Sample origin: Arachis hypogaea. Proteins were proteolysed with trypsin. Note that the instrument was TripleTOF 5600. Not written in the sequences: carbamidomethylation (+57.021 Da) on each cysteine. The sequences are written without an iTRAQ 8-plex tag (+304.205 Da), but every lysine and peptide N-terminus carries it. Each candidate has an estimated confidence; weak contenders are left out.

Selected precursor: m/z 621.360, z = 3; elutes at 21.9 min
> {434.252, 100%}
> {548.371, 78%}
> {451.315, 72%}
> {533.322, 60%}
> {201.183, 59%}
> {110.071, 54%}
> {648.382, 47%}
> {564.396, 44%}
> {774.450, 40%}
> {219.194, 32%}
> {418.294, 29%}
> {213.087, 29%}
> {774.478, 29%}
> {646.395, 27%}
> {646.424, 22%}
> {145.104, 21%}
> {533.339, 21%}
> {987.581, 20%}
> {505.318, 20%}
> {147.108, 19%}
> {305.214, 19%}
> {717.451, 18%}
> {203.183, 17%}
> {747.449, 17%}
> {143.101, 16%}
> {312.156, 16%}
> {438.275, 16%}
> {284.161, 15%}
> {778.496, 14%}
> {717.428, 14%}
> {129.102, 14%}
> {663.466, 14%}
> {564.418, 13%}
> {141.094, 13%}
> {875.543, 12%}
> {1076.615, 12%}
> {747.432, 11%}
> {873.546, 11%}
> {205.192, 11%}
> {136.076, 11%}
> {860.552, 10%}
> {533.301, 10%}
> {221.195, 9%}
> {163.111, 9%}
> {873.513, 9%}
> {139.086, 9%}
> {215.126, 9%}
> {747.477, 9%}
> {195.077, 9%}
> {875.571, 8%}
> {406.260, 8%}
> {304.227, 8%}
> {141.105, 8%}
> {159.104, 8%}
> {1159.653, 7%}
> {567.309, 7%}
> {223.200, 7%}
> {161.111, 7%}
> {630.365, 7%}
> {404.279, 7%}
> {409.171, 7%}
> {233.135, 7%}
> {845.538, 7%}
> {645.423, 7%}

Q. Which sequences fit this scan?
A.
1. LTEVLTDTHPK | very strong, 99%

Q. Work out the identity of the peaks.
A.
  110.071 imm H
  305.214 whole tag
  418.294 b1
  451.315 y1
  548.371 y2
  630.365 b3-H2O
  648.382 b3
  747.449 b4
  1076.615 b7
  1159.653 b8-H2O

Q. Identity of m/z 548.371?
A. The ion observed at m/z 548.371 is y2. It represents the last 2 residues (PK), charge 1+.

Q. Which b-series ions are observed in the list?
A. b1, b3, b4 and b7.

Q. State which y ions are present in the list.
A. y1 and y2.

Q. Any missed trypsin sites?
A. None present.